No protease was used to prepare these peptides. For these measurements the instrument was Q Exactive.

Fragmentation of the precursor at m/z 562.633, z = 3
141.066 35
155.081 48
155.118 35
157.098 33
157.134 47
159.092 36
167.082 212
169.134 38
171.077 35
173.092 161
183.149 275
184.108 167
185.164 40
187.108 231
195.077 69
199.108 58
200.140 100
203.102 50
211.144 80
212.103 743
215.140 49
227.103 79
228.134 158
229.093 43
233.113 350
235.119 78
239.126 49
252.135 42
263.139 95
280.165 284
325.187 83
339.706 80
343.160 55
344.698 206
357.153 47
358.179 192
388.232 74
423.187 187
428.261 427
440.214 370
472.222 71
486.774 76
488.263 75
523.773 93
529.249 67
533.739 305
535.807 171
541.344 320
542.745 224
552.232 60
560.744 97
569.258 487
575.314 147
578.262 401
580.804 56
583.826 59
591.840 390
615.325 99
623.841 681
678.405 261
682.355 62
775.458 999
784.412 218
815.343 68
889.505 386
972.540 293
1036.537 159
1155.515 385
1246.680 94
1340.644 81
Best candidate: PNLDPLM[+15.9949]NPHIRVGP
Reliability: very strong, 99%
Modifications: oxidation on M7
Monoisotopic mass: 1684.8719 Da
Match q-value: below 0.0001
Protein match: Zinc finger protein-like 1 (Zfpl1, Q9DB43)
Precursor neutral mass: 1684.877 Da
Fragment matches: y2-H2O at 155.081, internal VG at 157.098, y2 at 173.092, internal PL-CO at 183.149, a2 at 184.108, b2-NH3 at 195.077, internal NL-CO at 200.140, internal PL at 211.144, b2 at 212.103, internal NL at 228.134, internal PH at 235.119, b3 at 325.187, y6++ at 339.706, internal NLD at 343.160, internal PLM[+15.9949] at 358.179, y7++ at 388.232, b4-NH3 at 423.187, y4 at 428.261, b4 at 440.214, internal PLM[+15.9949]N at 472.222, y5 at 541.344, y10++ at 575.314, y11-CH4SO++ at 591.840, y11-NH3++ at 615.325, y11++ at 623.841, y6 at 678.405, y7 at 775.458, y8 at 889.505, y9-CH4SO at 972.540, y9 at 1036.537, y11 at 1246.680